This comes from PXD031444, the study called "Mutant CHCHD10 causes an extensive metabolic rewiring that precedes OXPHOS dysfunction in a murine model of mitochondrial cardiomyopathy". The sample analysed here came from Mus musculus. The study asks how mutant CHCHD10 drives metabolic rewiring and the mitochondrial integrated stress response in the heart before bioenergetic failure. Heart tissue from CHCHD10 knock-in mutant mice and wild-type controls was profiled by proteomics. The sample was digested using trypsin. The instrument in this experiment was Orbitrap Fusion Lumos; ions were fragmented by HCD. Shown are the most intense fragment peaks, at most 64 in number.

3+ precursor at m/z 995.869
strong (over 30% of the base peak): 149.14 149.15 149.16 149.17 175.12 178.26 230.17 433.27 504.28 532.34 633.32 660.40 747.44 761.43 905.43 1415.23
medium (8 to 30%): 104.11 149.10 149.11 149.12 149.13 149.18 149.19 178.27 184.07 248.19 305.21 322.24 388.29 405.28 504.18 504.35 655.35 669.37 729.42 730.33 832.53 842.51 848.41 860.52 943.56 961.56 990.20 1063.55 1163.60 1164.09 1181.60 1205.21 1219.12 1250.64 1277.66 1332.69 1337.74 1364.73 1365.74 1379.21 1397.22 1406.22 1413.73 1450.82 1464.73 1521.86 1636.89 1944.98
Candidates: {"(tmtpro)-QVQSLTC(cam)EVDALK(tmtpro)GTNESLER": "99%"}
Modified residues: a TMTpro tag on the N-terminus, carbamidomethylation on C7 and a TMTpro tag on K13 | Monoisotopic mass: 2984.5734 Da | Matched intensity: 58% | Backbone bonds with an ion: 16 of 20 | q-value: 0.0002 | Observed mass: 2984.585 Da | Stretches of unproven order: C7-E8, T15-N16, S18-E20
Fragment assignments:
433.27: b1
905.43: y8
175.12: y1
761.43: y11++
532.34: b2
660.40: b3
633.32: y5
747.44: b4
504.28: y4
860.52: b5
305.21: cleaved tag
1521.86: y11
405.28: a1
1406.22: b20++
1464.73: b10
990.20: precursor-NH3+++
1219.12: y19-NH3++
961.56: b6
1250.64: b8
1163.60: y18++
504.35: a2
729.42: b4-H2O
848.41: y7
1337.74: y9
1063.55: y16++
1636.89: y12
832.53: a5
504.18: int C(cam)EVD
1397.22: b20-H2O++
1450.82: y10
1332.69: b9-NH3
669.37: y9++
730.33: y6-NH3
842.51: b5-H2O
943.56: b6-H2O